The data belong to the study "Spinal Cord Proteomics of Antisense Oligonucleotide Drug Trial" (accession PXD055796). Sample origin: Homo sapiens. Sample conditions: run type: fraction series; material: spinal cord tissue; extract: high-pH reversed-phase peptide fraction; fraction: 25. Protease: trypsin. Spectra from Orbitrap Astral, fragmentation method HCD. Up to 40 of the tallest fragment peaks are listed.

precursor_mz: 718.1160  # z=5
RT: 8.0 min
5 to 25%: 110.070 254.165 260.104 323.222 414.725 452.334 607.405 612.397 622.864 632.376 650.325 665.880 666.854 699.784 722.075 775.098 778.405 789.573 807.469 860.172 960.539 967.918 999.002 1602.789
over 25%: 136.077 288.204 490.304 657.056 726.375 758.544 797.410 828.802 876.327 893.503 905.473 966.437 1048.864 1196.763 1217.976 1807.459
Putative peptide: (+304.21)-GQC(+57.02)EEGLC(+57.02)VC(+57.02)EEGYQGPDC(+57.02)SAVAPPEDLR - low
Fragment ions: y2 (288.20) | y6 (726.38) | y7 (797.41) | b2 (490.30) | b3 (650.33) | immonium Y (136.08)